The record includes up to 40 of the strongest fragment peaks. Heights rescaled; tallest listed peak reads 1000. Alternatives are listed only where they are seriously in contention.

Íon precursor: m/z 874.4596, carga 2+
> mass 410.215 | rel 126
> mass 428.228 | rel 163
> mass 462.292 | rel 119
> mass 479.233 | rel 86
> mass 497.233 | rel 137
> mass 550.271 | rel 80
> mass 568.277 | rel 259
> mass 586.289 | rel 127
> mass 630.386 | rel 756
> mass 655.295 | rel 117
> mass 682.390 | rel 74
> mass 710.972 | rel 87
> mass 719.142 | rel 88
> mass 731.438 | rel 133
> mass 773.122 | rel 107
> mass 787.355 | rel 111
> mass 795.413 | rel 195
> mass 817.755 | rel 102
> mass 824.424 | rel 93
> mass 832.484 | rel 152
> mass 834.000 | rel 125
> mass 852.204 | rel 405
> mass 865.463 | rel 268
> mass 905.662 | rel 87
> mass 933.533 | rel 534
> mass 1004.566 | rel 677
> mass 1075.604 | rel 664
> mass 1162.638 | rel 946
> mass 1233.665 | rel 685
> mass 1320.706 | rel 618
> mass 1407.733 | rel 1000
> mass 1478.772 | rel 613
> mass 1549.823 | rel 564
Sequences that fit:
#1 TPAASSASAATTTPATLTK: 99%
Mods: none; Formula: C73H126N20O29; Intensity explained: 81%; Bond coverage: 13 of 18; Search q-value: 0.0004; Measured neutral mass: 1746.905 Da
Peaks accounted for: 462.29 y4+, 497.23 b6-H2O+, 568.28 b7-H2O+, 586.29 b7+, 630.39 y6+, 655.30 b8-H2O+, 731.44 y7+, 832.48 y8+, 865.46 p-H2O++, 933.53 y9+, 1004.57 y10+, 1075.60 y11+, 1162.64 y12+, 1233.67 y13+, 1320.71 y14+, 1407.73 y15+, 1478.77 y16+, 1549.82 y17+

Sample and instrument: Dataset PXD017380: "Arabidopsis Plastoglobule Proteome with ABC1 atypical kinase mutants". organism=Arabidopsis thaliana. Conditions of this sample: strain: Col-0; time: 2.5 weeks growth; medium: soil, 16 hour photoperiod. enzyme=trypsin. Instrument = Q Exactive.